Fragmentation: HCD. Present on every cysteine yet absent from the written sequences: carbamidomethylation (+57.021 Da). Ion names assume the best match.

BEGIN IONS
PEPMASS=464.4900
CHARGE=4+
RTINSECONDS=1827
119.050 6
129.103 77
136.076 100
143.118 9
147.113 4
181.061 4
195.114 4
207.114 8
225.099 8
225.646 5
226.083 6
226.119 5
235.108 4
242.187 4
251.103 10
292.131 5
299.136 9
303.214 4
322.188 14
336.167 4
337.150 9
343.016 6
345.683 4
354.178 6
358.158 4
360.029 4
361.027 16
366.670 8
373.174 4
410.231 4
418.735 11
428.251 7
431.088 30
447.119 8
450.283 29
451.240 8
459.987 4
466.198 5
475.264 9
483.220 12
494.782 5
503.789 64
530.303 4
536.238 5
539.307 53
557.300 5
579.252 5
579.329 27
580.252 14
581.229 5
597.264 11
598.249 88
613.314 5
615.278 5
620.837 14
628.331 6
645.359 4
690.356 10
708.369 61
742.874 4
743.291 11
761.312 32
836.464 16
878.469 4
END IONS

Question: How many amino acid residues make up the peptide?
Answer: A total of 15 residues.

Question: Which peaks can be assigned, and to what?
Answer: y_1 = 147.113 | y_2 = 303.214 | y_3 = 450.283 | y_3++ = 225.646 | y_4 = 579.329 | y_5 = 708.369 | y_6 = 836.464 | y_6++ = 418.735 | y_8++ = 503.789 | y_9++ = 539.307 | y_10++ = 620.837 | y_12++ = 742.874 | b_5 = 615.278 | y_1-H2O = 129.103 | y_5-H2O = 690.356 | y_5-H2O++ = 345.683 | y_8-H2O++ = 494.782 | y_9-H2O++ = 530.303 | b_2-H2O = 225.099 | b_2-NH3 = 226.083 | b_3-NH3 = 354.178 | b_4-NH3 = 483.220 | b_5-H2O = 597.264 | b_5-NH3 = 598.249 | b_5-H2O++ = 299.136 | b_6-NH3 = 761.312 | prec-H2O++++ = 459.987 | int YA-CO = 207.114 | int YA = 235.108 | int LK = 242.187 | int YAG = 292.131 | int KED = 373.174 | int GLKE = 428.251 | int KEDY = 536.238 | immonium Y = 136.076

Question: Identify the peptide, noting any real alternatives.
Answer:
1) QNKEDYAGLKEEFRK, near certain

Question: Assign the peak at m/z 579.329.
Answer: That's y_4 at m/z 579.329, in other words the last 4 residues (EFRK), charge 1+.